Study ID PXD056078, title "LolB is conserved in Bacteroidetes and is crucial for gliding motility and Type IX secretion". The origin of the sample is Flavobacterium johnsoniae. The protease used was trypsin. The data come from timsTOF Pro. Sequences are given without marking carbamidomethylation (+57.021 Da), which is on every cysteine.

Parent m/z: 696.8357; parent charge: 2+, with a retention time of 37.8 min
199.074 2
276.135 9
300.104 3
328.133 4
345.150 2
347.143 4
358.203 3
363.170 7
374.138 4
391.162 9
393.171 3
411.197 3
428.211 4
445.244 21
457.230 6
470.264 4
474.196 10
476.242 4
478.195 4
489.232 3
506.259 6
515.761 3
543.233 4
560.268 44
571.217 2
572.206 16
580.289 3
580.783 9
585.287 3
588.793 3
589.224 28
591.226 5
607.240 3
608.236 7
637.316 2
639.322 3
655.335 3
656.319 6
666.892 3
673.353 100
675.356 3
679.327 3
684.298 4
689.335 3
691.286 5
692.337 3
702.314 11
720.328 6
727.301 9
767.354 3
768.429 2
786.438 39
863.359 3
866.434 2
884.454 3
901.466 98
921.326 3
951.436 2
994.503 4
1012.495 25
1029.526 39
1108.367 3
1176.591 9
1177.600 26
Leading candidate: ESFQDILDSNPK
Assignment confidence: 99%
Competing matches: none in contention
Chemical formula: C60H93N15O23
Calculated mass: 1391.6569 Da
Error: -0.0 ppm
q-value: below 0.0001
Protein: Methyltransferase FkbM family (Fjoh_0324, A5FN58)
Residues: 91-102
Precursor neutral mass: 1391.657 Da
Ion assignments: 673.353: y6; 901.466: y8; 560.268: y5; 1029.526: y9; 786.438: y7; 589.224: b5-H2O; 1012.495: y9-NH3; 445.244: y4; 702.314: b6-H2O; 474.196: b4-H2O; 1176.591: y10; 276.135: internal-FQ; 391.162: internal-FQD; 363.170: internal-SFQ; 457.230: internal-DILD; 656.319: y6-NH3; 506.259: y9-H2O 2+; 720.328: b6; 478.195: internal-SFQD; 470.264: internal-QDIL; 428.211: y4-NH3; 580.289: y10-NH3 2+; 588.793: y10 2+; 607.240: b5; 655.335: y6-H2O; 768.429: y7-H2O; 199.074: b2-H2O